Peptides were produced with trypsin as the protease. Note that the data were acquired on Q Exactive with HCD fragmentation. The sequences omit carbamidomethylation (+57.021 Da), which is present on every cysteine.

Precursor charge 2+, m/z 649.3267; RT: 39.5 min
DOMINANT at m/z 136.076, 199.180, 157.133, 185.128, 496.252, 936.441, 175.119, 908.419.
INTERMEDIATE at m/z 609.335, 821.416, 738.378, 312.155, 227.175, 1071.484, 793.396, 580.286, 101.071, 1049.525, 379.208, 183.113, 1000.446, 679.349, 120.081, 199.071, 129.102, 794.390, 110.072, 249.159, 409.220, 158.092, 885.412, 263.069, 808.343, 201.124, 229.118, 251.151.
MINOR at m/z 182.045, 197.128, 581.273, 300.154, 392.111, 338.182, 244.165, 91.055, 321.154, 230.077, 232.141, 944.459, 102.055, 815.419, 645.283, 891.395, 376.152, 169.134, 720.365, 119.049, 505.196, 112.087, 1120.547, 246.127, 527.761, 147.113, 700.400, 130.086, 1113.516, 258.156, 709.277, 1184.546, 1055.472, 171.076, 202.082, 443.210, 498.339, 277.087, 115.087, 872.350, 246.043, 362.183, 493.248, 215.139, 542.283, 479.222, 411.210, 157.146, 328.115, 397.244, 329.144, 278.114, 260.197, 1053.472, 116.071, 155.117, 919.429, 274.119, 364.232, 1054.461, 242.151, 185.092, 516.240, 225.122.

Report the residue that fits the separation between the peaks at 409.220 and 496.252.
The spacing comes out at 87.032. That corresponds to serine (S), residue mass 87.032.

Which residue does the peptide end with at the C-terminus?
Arginine, i.e. R.

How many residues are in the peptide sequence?
Number of residues: 11.

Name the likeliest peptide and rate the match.
#1 LALDM(ox)EISAYR (0.99)

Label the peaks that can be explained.
ion	m/z
y(1)	175.12
y(2)	338.18
y(3)	409.22
y(4)	496.25
y(5)	609.34
y(6)	738.38
y(7)	885.41
y(7)^2	443.21
y(8)	1000.45
y(9)	1113.52
b(2)	185.13
y(1)-17	158.09
y(2)-17	321.15
y(4)-17	479.22
y(6)-18	720.37
y(7)-64	821.42
y(7)-64^2	411.21
y(8)-64	936.44
y(9)-64	1049.53
a(2)	157.13
int. ALD	300.15
int. LDM(ox)	376.15
int. DM(ox)E	392.11
int. LDM(ox)E	505.20
immonium E	102.06
immonium R-17	112.09
immonium Y	136.08

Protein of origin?
Lamin-B1 (LMNB1, P20700), residues 368 to 378.

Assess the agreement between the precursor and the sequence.
The m/z calculates to 649.3265, so the error is +0.4 ppm.

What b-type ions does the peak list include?
b2.